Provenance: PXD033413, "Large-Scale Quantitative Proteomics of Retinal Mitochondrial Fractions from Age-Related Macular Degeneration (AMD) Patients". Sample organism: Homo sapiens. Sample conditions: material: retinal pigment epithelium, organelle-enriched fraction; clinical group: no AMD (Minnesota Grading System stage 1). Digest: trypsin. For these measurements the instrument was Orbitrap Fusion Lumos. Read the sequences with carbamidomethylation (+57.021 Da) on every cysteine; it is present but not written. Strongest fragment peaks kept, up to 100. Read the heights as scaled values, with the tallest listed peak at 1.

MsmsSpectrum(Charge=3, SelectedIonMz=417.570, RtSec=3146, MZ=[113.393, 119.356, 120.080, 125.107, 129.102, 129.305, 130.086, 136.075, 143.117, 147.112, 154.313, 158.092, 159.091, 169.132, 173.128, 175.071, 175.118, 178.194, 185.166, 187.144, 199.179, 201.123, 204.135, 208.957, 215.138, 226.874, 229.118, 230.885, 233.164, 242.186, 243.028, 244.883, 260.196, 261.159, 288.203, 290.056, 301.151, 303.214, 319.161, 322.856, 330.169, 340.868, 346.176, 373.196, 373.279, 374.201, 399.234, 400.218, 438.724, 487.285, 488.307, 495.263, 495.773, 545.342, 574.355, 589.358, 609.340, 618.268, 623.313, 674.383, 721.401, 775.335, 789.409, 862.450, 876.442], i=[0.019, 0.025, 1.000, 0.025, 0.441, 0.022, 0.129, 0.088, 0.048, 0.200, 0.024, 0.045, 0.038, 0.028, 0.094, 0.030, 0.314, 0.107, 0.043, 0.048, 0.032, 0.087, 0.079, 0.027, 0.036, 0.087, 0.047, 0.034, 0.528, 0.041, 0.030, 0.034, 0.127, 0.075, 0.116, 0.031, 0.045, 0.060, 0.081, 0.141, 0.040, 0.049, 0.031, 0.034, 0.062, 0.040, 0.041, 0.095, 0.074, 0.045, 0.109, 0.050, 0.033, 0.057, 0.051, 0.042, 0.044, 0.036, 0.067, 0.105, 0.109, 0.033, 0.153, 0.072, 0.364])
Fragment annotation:
  147.112 y(1) +K
  260.196 y(2) +L
  373.279 y(3) +L
  187.144 y(3)++
  488.307 y(4) +D
  589.358 y(5) +T
  862.450 y(8) +GDT
  495.773 y(9)++ +K
  261.159 b(2) +FL
  129.102 y(1)-H2O
  130.086 y(1)-NH3
  242.186 y(2)-H2O
  373.196 b(7)-H2O++
  233.164 a(2)
  301.151 internal-KGD
  120.080 F immonium
ID: FLKGDTTDLLK, 99%
Chemical formula: C57H95N13O18; Calculated mass: 1249.6918 Da; Explained intensity: 47%; Bonds covered: 7 of 10; Order not shown by the fragments: F1-L2, G4-T6